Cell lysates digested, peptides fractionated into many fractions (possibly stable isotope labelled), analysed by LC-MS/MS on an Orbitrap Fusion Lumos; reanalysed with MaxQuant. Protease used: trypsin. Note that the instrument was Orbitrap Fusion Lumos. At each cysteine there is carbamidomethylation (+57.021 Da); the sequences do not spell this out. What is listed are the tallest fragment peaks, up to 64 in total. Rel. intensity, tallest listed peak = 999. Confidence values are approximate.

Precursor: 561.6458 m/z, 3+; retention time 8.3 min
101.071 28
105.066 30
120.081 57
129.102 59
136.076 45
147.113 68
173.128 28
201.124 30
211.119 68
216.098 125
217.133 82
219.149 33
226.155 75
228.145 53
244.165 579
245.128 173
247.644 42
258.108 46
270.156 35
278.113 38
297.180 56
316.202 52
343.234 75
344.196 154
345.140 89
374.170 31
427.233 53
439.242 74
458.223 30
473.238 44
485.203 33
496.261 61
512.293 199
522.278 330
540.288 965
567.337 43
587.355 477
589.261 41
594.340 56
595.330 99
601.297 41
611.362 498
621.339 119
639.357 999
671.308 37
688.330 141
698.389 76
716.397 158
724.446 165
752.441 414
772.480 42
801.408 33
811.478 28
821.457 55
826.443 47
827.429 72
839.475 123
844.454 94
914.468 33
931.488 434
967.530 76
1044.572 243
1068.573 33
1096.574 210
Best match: ARPNTVISQEPFVPK, probability 99%
Theoretical neutral mass: 1681.9152 Da; Share of listed intensity explained: 87%; Observed mass: 1681.916 Da
Ions assigned:
101.071 28 immonium Q
105.066 30 ?
120.081 57 immonium F
129.102 59 y1-H2O
136.076 45 ?
147.113 68 y1
173.128 28 internal TV-CO
201.124 30 internal TV
211.119 68 b2-NH3
216.098 125 internal NT
217.133 82 internal PF-CO
219.149 33 ?
226.155 75 y2-H2O
228.145 53 b2
244.165 579 y2
245.128 173 internal PF
247.644 42 ?
258.108 46 internal QE
270.156 35 ?
278.113 38 ?
297.180 56 ?
316.202 52 ?
343.234 75 y3
344.196 154 internal PFV
345.140 89 internal SQE
374.170 31 internal EPF
427.233 53 ?
439.242 74 b4
458.223 30 internal ISQE
473.238 44 internal EPFV
485.203 33 ?
496.261 61 ?
512.293 199 a5
522.278 330 b5-H2O
540.288 965 b5
567.337 43 ?
587.355 477 y5
589.261 41 ?
594.340 56 ?
595.330 99 ?
601.297 41 ?
611.362 498 a6
621.339 119 ?
639.357 999 b6
671.308 37 ?
688.330 141 ?
698.389 76 y6-H2O
716.397 158 y6
724.446 165 a7
752.441 414 b7
772.480 42 ?
801.408 33 ?
811.478 28 a8
821.457 55 b8-H2O
826.443 47 y7-H2O
827.429 72 y7-NH3
839.475 123 b8
844.454 94 y7
914.468 33 y8-NH3
931.488 434 y8
967.530 76 b9
1044.572 243 y9
1068.573 33 a10
1096.574 210 b10